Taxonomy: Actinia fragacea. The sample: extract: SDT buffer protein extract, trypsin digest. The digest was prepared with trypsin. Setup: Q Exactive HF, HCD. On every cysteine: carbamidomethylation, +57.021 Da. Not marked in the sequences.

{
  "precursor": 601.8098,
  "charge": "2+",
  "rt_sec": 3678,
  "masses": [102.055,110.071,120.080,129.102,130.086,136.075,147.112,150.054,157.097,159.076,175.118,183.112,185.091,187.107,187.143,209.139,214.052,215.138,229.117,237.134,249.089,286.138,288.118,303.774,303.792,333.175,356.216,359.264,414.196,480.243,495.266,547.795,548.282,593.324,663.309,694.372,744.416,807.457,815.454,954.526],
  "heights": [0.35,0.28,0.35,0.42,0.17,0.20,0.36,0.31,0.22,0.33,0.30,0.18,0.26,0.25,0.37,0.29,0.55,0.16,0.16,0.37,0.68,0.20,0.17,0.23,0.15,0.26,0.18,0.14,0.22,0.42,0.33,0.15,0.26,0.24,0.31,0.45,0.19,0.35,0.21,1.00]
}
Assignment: TM[Oxidation]FLTLFGEK (prob. 0.99)
Modified residues: oxidation on M2; Calculated monoisotopic mass: 1201.6053 Da; Precursor mass error: -0.2 ppm; Explained intensity: 44%; Peptide ends: one end was not made by the enzyme
Peak labels: 147.112 is y1, 333.175 is y3, 480.243 is y4, 593.324 is y5, 694.372 is y6, 807.457 is y7, 954.526 is y8, 249.089 is b2, 129.102 is y1-H2O, 130.086 is y1-NH3, 185.091 is b2-CH4SO, 102.055 is imm. E, 120.080 is imm. F